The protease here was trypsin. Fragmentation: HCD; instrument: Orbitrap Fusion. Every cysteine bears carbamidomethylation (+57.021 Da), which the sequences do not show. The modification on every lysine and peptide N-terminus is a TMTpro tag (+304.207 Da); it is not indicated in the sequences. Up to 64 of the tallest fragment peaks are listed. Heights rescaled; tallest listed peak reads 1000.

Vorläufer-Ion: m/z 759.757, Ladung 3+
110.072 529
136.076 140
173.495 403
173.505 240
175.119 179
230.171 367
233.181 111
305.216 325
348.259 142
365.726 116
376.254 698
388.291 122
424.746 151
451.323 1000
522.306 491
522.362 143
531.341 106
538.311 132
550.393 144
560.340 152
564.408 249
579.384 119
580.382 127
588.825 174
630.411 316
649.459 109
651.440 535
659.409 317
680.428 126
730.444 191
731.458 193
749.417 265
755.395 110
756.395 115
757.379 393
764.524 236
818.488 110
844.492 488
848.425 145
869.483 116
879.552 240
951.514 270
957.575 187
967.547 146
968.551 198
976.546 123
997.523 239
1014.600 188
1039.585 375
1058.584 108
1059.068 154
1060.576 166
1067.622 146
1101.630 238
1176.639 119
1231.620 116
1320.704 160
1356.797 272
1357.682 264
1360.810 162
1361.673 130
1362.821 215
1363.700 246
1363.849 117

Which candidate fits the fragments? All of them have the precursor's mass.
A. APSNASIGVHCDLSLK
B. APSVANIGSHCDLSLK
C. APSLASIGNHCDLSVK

B - APSVANIGSHCDLSLK. Per candidate, the matched b and y ions number 13 for A, 19 for B and 5 for C.

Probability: 99%
Peak assignments: 451.323 [y1+ +K] | 564.408 [y2+ +L] | 651.440 [y3+ +S] | 764.524 [y4+ +L] | 879.552 [y5+ +D] | 1039.585 [y6+ +C] | 1176.639 [y7+ +H] | 588.825 [y7++] | 1320.704 [y9+ +GS] | 951.514 [y15++] | 376.254 [b1+ +A] | 560.340 [b3+ +PS] | 659.409 [b4+ +V] | 730.444 [b5+ +A] | 844.492 [b6+ +N] | 957.575 [b7+ +I] | 1014.600 [b8+ +G] | 1101.630 [b9+ +S] | 757.379 [b12++ +HCD] | 848.425 [b14-H2O++] | 348.259 [a1+] | 110.072 [imm. H] | 305.216 [intact tag]